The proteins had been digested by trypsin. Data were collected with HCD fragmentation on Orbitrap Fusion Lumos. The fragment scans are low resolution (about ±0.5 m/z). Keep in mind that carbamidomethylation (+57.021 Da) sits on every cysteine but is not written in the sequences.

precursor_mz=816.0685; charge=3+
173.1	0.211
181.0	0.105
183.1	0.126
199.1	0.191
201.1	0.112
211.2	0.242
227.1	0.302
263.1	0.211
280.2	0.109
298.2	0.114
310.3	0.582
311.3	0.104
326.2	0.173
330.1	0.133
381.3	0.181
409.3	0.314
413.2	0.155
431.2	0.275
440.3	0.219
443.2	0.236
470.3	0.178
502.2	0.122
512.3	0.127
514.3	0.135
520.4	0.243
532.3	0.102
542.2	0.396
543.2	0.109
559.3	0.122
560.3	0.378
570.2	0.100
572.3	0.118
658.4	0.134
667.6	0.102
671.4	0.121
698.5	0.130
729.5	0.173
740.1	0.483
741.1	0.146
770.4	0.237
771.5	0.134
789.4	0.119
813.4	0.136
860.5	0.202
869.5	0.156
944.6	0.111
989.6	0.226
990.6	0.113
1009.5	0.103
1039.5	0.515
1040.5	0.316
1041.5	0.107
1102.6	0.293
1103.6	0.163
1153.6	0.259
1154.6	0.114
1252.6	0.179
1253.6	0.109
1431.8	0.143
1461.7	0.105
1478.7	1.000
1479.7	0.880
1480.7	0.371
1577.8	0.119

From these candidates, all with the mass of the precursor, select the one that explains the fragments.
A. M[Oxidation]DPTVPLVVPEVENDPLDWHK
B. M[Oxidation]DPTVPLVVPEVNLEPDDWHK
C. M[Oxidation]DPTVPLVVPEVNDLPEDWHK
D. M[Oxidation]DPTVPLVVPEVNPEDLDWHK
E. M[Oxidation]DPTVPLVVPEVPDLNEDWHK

The answer is D, M[Oxidation]DPTVPLVVPEVNPEDLDWHK. Ion types: b and y; matched: 13 for A, 13 for B, 13 for C, 15 for D and 11 for E.

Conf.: very high, 99%
Ions assigned: b2 263.1, b4-H2O 443.2, y3 470.3, y8(2+) 520.4, a5 532.3, b5-H2O 542.2, b5-H2O M+1 543.2, b5 560.3, y5 698.5, y12(2+) 740.1, b7 770.4, b7 M+1 771.5, y13(2+) 789.4, y6 813.4, b8 869.5, y8 1039.5, y8 M+1 1040.5, y9 1153.6, y9 M+1 1154.6, y10 1252.6, y10 M+1 1253.6, y12-NH3 1461.7, y12 1478.7, y12 M+1 1479.7, y13 1577.8